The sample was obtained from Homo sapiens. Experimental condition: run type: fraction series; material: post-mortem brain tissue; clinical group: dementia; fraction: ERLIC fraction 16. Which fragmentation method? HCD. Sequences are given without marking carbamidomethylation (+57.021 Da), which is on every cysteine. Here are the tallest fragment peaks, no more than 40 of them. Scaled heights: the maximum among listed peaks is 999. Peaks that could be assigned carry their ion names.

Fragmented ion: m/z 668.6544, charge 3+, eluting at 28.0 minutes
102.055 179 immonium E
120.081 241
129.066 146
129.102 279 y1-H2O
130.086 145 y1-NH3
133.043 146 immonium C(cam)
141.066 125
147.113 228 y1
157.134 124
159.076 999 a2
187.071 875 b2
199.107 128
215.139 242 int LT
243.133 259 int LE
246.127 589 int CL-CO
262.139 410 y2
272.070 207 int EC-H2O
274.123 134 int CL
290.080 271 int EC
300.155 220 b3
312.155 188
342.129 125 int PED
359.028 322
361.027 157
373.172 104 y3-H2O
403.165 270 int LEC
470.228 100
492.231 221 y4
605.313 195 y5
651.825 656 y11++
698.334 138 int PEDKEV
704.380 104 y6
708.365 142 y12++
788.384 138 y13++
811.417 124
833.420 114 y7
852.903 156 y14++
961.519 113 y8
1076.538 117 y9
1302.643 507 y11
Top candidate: DALECLPEDKEVLTEDK (confidence 0.99)
Modifications: only the fixed ones | Molecular formula: C84H138N20O34S | Calculated mass: 2002.9405 Da | Mass error: +0.4 ppm | Bonds covered: 13 of 16 | Protein's organism: Homo sapiens | Precursor neutral mass: 2002.941 Da | Order not fixed by the main ion series: D1-A2, P7-E8, T14-E15